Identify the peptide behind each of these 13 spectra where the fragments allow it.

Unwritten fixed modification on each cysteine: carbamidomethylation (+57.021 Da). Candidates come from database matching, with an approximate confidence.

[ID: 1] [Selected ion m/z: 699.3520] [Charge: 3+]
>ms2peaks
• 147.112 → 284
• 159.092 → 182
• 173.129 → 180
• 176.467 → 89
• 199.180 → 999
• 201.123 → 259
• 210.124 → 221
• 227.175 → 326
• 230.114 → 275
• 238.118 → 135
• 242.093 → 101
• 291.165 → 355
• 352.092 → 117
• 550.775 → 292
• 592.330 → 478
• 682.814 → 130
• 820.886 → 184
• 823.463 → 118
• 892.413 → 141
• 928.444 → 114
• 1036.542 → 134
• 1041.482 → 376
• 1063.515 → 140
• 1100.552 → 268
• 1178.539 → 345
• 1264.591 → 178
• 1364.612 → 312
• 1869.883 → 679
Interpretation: ILSAAYLWHNYGN(deam)STIGSK [possible]; alternatively ILSAAYLWHN(deam)YGNSTIGSK [unlikely]
These differ only in where the modification sits.
Assigned peaks (first sequence):
147.11 → y1 +K
291.17 → y3 +GS
592.33 → y6 +STI
1041.48 → y10
1178.54 → y11 +H
1364.61 → y12 +W
682.81 → y12 2+
820.89 → y14 2+ +YL
1869.88 → y17 +SAA
227.18 → b2 +IL
199.18 → a2
173.13 → internal-LS-CO
201.12 → internal-LS
230.11 → internal-SAA
159.09 → W immonium

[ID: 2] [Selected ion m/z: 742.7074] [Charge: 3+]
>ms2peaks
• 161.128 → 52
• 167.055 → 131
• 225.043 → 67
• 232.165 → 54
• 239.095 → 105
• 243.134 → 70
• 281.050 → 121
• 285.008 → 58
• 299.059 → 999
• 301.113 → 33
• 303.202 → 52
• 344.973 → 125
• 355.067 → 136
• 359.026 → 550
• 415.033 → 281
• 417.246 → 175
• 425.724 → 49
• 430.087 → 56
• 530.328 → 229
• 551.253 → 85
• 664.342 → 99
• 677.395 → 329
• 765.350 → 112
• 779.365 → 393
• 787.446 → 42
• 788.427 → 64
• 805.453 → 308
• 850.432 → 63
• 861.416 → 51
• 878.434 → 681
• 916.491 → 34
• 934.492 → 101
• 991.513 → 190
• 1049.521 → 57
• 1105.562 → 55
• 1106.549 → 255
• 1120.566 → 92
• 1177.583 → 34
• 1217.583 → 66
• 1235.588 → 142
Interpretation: unidentified

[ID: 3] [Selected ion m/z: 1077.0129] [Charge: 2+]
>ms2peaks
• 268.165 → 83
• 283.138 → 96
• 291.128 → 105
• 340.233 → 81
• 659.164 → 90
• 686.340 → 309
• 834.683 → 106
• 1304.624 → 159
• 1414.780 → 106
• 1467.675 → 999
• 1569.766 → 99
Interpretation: DAVVGPFYQNNAESTANSLR [possible]
Assigned peaks:
1304.62 → y12
1467.68 → y13 +Y
686.34 → b7

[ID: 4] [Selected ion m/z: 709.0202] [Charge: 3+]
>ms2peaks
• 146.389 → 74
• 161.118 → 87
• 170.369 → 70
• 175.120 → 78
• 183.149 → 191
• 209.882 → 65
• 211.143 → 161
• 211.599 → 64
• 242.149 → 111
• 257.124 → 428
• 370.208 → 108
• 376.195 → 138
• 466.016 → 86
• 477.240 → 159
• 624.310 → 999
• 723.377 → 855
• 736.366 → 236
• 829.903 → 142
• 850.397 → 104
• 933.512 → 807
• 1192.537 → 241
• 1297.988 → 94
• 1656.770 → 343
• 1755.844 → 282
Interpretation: GAQLVADGLETDPIVFTSNR with a sodium ion in place of a proton (+21.982 Da) (unlocalised) [possible]
Assigned peaks:
175.12 → y1 +R
376.20 → y3 +SN
477.24 → y4 +T
624.31 → y5 +F
723.38 → y6 +V
933.51 → y8 +PI
1656.77 → y15
1755.84 → y16 +V
257.12 → b3 +GAQ
370.21 → b4 +L
1192.54 → b12
183.15 → internal-PI-CO
211.14 → internal-PI
242.15 → internal-QL

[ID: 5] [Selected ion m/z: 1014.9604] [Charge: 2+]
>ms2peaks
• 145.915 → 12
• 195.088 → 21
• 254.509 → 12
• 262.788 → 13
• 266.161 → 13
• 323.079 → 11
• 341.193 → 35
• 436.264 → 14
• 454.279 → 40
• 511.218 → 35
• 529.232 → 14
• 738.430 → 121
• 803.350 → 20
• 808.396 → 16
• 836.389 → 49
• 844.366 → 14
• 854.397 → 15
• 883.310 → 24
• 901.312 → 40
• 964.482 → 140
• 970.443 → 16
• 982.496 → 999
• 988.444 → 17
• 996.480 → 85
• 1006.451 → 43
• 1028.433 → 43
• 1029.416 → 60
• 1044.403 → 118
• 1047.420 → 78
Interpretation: not identified

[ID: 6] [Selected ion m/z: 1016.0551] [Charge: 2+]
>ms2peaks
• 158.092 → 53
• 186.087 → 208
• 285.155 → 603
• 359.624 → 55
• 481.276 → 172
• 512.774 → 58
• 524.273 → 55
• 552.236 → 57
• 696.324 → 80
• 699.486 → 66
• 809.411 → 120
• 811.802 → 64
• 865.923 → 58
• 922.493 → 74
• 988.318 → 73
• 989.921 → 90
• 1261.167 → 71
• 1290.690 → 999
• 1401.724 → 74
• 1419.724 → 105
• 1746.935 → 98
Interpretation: NAVLTIEPGTLIIGDFETK [probable]
Assigned peaks:
524.27 → y4
696.32 → y6 +GD
809.41 → y7 +I
922.49 → y8 +I
1290.69 → y12
1419.72 → y13 +E
1746.94 → y16 +LTI
186.09 → b2 +NA
285.16 → b3 +V
1401.72 → y13-H2O
481.28 → b5-H2O
158.09 → a2

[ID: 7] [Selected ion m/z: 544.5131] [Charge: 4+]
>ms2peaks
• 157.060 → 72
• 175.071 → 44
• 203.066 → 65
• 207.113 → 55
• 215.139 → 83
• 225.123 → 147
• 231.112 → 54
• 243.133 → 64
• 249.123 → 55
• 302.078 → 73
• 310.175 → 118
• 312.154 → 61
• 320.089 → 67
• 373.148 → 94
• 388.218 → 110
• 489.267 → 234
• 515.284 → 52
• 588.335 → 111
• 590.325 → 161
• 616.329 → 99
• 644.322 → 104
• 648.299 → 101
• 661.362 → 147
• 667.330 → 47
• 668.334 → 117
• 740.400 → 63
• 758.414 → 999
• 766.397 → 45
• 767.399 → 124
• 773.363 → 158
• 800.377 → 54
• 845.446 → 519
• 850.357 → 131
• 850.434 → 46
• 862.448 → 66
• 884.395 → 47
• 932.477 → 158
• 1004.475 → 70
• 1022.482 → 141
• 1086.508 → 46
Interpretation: unknown

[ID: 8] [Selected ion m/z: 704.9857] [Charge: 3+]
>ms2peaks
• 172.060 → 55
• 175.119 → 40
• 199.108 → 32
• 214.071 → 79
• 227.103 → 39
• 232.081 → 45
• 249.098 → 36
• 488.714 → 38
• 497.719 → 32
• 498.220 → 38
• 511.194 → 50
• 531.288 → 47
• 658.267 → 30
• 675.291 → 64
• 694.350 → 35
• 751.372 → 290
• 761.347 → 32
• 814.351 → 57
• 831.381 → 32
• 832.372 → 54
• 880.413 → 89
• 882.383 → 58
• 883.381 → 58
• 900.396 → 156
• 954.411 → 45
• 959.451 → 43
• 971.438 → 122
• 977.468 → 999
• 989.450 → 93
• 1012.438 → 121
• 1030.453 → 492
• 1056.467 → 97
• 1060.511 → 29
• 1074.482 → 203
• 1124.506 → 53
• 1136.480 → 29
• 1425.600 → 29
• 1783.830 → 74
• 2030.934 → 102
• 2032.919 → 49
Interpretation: QHDFFK(fo)SAM(ox)PEGYVQER [probable]
Assigned peaks:
175.12 → y1 +R
531.29 → y4 +VQE
694.35 → y5 +Y
751.37 → y6 +G
880.41 → y7 +E
977.47 → y8 +P
1124.51 → y9 +M(ox)
675.29 → b5
831.38 → b6 +K(fo)
989.45 → b8 +SA
1136.48 → b9 +M(ox)
959.45 → y8-H2O
1060.51 → y9-CH4SO
1783.83 → y15-CH4SO
249.10 → b2-NH3
511.19 → b4-NH3
658.27 → b5-NH3
814.35 → b6-NH3
900.40 → b7-H2O
971.44 → b8-H2O
832.37 → b14-H2O 2+
199.11 → internal-PE-CO
227.10 → internal-PE

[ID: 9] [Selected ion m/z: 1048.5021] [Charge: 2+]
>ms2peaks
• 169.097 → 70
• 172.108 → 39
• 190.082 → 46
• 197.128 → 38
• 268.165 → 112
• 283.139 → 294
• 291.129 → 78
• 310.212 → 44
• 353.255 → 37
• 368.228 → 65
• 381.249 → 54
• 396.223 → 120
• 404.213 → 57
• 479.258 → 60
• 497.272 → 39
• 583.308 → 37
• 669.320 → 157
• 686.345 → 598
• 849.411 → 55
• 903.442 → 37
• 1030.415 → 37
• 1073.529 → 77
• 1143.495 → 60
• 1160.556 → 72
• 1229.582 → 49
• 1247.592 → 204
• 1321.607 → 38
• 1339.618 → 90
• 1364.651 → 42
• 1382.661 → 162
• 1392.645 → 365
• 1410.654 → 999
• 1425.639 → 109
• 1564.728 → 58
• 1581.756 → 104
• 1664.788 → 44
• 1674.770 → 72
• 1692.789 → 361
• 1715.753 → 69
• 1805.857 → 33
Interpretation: unknown

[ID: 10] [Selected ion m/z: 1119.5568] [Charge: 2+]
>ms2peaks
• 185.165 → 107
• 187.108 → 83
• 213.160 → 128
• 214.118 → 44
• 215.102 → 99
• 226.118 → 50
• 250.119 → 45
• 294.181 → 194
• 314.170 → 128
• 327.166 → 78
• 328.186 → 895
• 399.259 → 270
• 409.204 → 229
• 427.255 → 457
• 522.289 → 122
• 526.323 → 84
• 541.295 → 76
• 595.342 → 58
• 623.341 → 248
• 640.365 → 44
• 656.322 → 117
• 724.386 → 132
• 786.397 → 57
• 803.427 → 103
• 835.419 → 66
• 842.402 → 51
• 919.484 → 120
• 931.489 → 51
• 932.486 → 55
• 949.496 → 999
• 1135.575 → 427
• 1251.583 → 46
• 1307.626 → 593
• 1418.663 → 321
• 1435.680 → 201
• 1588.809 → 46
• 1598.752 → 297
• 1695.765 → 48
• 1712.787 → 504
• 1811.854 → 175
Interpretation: VLDVVNYQGDWPQTTIDFK [likely]
Assigned peaks:
294.18 → y2 +FK
409.20 → y3 +D
522.29 → y4 +I
623.34 → y5 +T
724.39 → y6 +T
949.50 → y8 +PQ
1135.58 → y9 +W
1307.63 → y11 +GD
1435.68 → y12 +Q
1598.75 → y13 +Y
1712.79 → y14 +N
1811.85 → y15 +V
213.16 → b2 +VL
328.19 → b3 +D
427.26 → b4 +V
526.32 → b5 +V
640.37 → b6 +N
803.43 → b7 +Y
931.49 → b8 +Q
835.42 → y7-NH3
1418.66 → y12-NH3
1695.77 → y14-NH3
786.40 → b7-NH3
185.17 → a2
399.26 → a4
187.11 → internal-DV-CO
214.12 → internal-VN
215.10 → internal-DV
226.12 → internal-PQ
314.17 → internal-DVV
327.17 → internal-PQT
541.30 → internal-PQTTI
656.32 → internal-PQTTID
932.49 → b8 13C

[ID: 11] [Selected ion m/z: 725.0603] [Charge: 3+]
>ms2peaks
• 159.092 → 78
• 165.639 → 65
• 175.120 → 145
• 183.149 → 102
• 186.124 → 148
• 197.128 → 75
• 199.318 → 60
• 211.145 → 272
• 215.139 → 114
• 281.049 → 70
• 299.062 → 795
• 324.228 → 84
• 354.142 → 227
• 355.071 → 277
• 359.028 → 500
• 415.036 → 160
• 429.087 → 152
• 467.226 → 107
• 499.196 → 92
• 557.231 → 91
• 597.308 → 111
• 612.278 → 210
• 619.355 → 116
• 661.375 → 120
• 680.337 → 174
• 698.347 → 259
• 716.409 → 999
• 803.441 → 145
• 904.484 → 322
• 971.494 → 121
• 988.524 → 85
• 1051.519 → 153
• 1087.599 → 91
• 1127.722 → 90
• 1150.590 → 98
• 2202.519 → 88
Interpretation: EQNINVPIIVM(ox)TSPPSLFR via the M+2 peak [probable]
Assigned peaks:
175.12 → y1 +R
619.36 → y5
716.41 → y6 +P
803.44 → y7 +S
904.48 → y8 +T
1051.52 → y9 +M(ox)
1150.59 → y10 +V
698.35 → b6
354.14 → b3-H2O
467.23 → b4-H2O
680.34 → b6-H2O
183.15 → internal-PI-CO
197.13 → internal-VP
211.15 → internal-PI
324.23 → internal-PII

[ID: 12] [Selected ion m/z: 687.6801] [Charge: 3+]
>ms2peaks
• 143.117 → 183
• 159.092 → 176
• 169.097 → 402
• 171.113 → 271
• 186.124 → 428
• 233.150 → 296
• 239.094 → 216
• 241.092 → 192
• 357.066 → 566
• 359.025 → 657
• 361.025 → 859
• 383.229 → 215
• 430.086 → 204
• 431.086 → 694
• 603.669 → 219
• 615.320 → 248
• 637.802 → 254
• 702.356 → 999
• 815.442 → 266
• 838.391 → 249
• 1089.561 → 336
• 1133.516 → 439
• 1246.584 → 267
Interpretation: (ac)-KNDFTQIDELISGGPAWK [unlikely]
Assigned peaks:
615.32 → y6
702.36 → y7 +S
815.44 → y8 +I
171.11 → b1 +(ac)-K
1133.52 → b9
1246.58 → b10 +L
143.12 → a1
159.09 → W immonium

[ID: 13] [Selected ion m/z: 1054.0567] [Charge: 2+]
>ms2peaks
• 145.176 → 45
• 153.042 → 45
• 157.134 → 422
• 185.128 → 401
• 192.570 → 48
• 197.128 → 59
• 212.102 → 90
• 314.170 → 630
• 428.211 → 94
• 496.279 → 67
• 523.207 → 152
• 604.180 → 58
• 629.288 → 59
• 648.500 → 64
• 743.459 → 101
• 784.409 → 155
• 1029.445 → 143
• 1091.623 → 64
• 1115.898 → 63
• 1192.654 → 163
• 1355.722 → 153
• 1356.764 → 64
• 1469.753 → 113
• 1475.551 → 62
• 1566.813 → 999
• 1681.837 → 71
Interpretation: AIEINPNYTNAYLN(deam)LAALK [likely]; alternatively AIEINPNYTN(deam)AYLNLAALK [unlikely]
These differ only in where the modification sits.
Assigned peaks (first sequence):
743.46 → y7
1192.65 → y11
1355.72 → y12 +Y
1469.75 → y13 +N
1566.81 → y14 +P
185.13 → b2 +AI
314.17 → b3 +E
157.13 → a2
212.10 → internal-NP

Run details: Sample source (organism): Flavobacterium johnsoniae. Protease used: trypsin. These spectra were measured on Q Exactive Plus. These are deconvoluted peaks, so an ion of higher charge, the precursor included, can appear at its 1+ m/z.